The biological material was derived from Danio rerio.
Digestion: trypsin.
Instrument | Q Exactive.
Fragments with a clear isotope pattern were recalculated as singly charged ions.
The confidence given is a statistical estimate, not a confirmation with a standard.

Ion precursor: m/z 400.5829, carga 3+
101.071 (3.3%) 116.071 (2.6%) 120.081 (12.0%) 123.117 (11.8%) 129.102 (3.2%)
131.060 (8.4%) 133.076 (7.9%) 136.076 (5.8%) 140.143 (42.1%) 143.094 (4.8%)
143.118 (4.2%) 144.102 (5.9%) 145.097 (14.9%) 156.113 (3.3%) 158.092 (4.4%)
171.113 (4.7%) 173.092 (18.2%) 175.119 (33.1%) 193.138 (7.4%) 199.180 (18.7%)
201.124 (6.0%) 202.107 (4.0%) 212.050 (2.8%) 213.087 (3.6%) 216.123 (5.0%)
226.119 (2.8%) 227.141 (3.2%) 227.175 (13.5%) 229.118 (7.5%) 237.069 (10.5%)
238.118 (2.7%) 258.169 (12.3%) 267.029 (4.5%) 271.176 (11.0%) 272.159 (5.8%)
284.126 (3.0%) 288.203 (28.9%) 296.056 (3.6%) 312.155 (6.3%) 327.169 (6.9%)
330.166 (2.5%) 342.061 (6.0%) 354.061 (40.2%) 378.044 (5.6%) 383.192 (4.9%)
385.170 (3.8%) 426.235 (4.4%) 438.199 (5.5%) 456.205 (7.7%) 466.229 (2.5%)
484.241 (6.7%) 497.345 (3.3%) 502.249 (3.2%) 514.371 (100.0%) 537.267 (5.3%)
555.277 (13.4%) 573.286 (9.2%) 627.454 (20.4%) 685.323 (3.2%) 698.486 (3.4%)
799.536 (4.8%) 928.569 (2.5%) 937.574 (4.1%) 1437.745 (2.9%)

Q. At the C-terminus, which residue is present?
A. Arginine, i.e. R.

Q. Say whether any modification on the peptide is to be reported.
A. No, none.

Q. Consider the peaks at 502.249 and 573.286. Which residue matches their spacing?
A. It works out to 71.037, which fits alanine (A) (residue mass 71.037).

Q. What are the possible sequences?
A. TAVETAILLLR
ID confidence: 0.99

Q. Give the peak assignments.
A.
143.118  int(AV-CO)
145.097  a2
158.092  y1-NH3
171.113  int(AV)
173.092  b2
175.119  y1
199.180  int(IL-CO)
201.124  int(VE-CO)
227.175  int(IL)
229.118  int(VE)
271.176  y2-NH3
272.159  b3
288.203  y2
312.155  int(VET-H2O)
330.166  int(VET)
383.192  b4-H2O
484.241  b5-H2O
497.345  y4-NH3
502.249  b5
514.371  y4
555.277  b6-H2O
573.286  b6
627.454  y5
698.486  y6
799.536  y7
928.569  y8

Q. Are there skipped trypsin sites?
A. No, none.

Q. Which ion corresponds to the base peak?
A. The ion at m/z 514.371 is y4, corresponding to the last 4 residues (LLLR), charge 1+.

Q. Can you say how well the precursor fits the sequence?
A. m/z (calc) = 400.5835; error = -1.4 ppm.

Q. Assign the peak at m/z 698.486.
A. Assignment for m/z 698.486: y6, i.e. the last 6 residues (AILLLR), charge 1+.